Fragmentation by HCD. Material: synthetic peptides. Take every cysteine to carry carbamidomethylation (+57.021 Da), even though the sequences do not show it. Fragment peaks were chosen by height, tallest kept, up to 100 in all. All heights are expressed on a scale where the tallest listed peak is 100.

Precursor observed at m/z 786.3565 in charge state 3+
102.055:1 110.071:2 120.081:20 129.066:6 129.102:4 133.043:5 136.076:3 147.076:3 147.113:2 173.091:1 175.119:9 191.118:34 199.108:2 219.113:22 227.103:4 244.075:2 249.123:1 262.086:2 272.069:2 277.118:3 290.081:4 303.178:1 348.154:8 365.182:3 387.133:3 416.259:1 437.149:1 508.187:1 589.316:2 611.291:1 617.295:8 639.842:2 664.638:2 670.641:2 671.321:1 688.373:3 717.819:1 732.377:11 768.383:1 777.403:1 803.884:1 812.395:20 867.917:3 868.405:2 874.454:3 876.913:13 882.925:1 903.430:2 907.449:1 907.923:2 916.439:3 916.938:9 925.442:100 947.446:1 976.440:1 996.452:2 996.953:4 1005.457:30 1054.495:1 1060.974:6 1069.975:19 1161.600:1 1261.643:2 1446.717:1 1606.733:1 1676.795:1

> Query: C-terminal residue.
R, that is, arginine.

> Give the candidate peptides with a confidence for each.
AFECPECGQTFRWASNLQR
Estimated confidence: 99%

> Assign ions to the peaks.
925.44 y15++, 191.12 a2, 1005.46 y16++, 219.11 b2, 120.08 immonium F, 812.40 y13++, 1069.98 y17++, 876.91 y14++, 732.38 y12++, 916.94 y15-NH3++, 175.12 y1, 348.15 b3, 1060.97 y17-H2O++, 133.04 immonium C(cam), 290.08 int EC, 996.95 y16-NH3++, 227.10 int PE, 387.13 int ECP, 874.45 y7, 867.92 y14-H2O++, 916.44 y15-H2O++, 277.12 int FE, 688.37 y6, 670.64 y16+++, 868.41 y14-NH3++, 639.84 y10++, 1261.64 y10-NH3, 996.45 y16-H2O++, 199.11 int PE-CO, 262.09 int EC-CO, 272.07 int EC-H2O, 589.32 y9++, 303.18 y2, 508.19 b4, 803.88 y13-NH3++, 102.06 immonium E, 416.26 y3, 437.15 int FEC, 249.12 int TF, 1446.72 y12-NH3